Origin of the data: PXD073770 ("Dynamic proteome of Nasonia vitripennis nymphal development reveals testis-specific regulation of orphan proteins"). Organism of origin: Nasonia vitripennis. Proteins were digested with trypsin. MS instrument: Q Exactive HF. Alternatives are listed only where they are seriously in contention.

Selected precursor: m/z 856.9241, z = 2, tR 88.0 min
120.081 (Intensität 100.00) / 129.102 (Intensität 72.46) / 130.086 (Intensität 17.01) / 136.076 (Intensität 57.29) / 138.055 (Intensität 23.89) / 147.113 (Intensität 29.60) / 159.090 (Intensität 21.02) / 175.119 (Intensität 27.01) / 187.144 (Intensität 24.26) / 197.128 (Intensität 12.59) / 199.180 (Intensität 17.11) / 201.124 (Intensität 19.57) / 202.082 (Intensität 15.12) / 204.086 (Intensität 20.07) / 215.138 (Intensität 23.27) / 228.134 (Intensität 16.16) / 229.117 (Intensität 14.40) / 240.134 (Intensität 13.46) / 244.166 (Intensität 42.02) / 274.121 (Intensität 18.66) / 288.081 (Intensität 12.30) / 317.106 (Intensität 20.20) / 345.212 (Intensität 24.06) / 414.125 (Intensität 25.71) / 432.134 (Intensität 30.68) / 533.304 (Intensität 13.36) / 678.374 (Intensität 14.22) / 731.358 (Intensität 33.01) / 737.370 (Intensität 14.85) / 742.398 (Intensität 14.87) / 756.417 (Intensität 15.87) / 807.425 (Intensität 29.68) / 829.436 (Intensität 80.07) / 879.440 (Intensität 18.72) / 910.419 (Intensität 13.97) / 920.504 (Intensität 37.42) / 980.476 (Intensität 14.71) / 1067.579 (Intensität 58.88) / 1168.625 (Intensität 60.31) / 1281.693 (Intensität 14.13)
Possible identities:
1. SGGDDLTFLESVFTPK | 99%
Modifications: none; Mass error: +1.8 ppm; Explained intensity: 62%; Backbone bonds with an ion: 11 of 15; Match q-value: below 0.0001; Order not fixed by the main ion series: S1-G3, S11-F13
Peak assignments: {"immonium F": 120.081, "y1-H2O": 129.102, "y10": 1168.625, "y9": 1067.579, "y2": 244.166, "y8": 920.504, "b5": 432.134, "y7": 807.425, "y1": 147.113, "b5-H2O": 414.125, "internal LT-CO": 187.144, "y3": 345.212, "internal LT": 215.138, "b4": 317.106, "internal DL-CO": 201.124, "y1-NH3": 130.086, "b3": 202.082, "internal DL": 229.117, "y6": 678.374, "y11": 1281.693, "internal LT-H2O": 197.128, "internal GDD": 288.081}